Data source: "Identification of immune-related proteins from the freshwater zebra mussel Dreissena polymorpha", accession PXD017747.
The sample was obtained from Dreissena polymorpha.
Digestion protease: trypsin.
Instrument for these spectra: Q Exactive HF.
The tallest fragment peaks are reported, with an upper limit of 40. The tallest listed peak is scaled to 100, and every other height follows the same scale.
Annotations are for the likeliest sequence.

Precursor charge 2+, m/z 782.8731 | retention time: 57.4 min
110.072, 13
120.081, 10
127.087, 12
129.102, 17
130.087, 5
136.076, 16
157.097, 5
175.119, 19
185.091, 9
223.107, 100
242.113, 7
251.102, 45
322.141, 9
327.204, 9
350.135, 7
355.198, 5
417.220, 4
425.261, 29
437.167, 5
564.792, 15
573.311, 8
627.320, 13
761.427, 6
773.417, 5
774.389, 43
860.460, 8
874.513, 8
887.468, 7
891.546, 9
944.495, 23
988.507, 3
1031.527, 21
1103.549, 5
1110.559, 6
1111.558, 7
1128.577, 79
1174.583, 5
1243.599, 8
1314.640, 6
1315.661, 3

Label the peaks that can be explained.
ion	m/z
y1	175.119
y3	425.261
y5	627.320
y6	774.389
y7	887.468
y8	944.495
y9	1031.527
y10	1128.577
y10++	564.792
y11	1243.599
y12	1314.640
b2	251.102
b3	322.141
b4	437.167
y10-H2O	1110.559
y10-NH3	1111.558
a2	223.107
int(PS-CO)	157.097
int(PS)	185.091
int(PSG)	242.113
int(YAD)	350.135
int(PSGI)	355.198
H immonium	110.072
F immonium	120.081
Y immonium	136.076

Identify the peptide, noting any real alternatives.
#1 SYADPSGIFSDHIR (prob. 99%)